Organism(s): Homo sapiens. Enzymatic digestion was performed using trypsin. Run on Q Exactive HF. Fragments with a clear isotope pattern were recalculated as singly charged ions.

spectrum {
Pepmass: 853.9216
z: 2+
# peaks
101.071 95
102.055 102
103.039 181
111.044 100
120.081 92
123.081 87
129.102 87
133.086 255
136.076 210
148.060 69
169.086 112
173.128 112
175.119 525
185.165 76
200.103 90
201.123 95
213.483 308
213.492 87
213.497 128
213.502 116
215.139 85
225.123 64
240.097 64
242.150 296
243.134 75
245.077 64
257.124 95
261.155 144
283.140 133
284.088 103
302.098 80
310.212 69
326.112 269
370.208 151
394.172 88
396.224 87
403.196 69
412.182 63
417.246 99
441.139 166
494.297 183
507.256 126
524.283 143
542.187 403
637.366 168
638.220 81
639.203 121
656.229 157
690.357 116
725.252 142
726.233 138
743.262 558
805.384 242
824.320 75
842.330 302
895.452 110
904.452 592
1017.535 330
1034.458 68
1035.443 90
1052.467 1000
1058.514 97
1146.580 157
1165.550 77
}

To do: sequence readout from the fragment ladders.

The neutral mass of the precursor (m/z 853.9216, 2+) is 1705.829 Da.

Reading the y ions from the C-terminus, with water plus a proton (19.018) as the start:
y1 175.119: +156.101 = R
y2 326.112: +150.993 = C(+47.98)
y3 441.139: +115.027 = D
y4 542.187: +101.048 = T
y5 656.229: +114.042 = N
y6 743.262: +87.033 = S
y7 842.330: +99.068 = V
y9 1052.467: +210.137 = a gap consistent with L/I + P
y10 1165.550: +113.083 = L/I
Gap from the last y ion to MH+: 541.29 = a gap (residues unknown)

From the N-terminus, the b series, with one proton (1.007) as its origin:
b2 242.150: +241.143 = a gap consistent with L/I + Q
b3 370.208: +128.058 = Q

b 370.208 plus y 1165.550 differs from the neutral mass plus two protons by 172.09 = a gap consistent with A + T

Sequence with mass gaps: [241.143]Q[172.09]L[210.137]VSNTDC[Trioxidation]R. L is written for L/I.

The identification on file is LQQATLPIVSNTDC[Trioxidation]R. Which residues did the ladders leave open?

LQ weighs 241.143, for the gap of 241.143.
AT weighs 172.085, for the gap of 172.09.
PI weighs 210.137, for the gap of 210.137.
Total: 1705.830 Da calculated, 1705.829 Da from the precursor.

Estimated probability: 0.90
Annotated peaks: y1 175.12, y2 326.11, y3 441.14, y4 542.19, y5 656.23, y6 743.26, y7 842.33, y9 1052.47, y10 1165.55, b2 242.15, b3 370.21, y5-H2O 638.22, y5-NH3 639.20, y6-H2O 725.25, y6-NH3 726.23, y7-H2O 824.32, y9-H2O 1034.46, y9-NH3 1035.44, b2-NH3 225.12, b5-H2O 524.28, b6-H2O 637.37, int. QA 200.10, int. TL 215.14, int. QQ 257.12, int. PIV 310.21, Imm-Q 101.07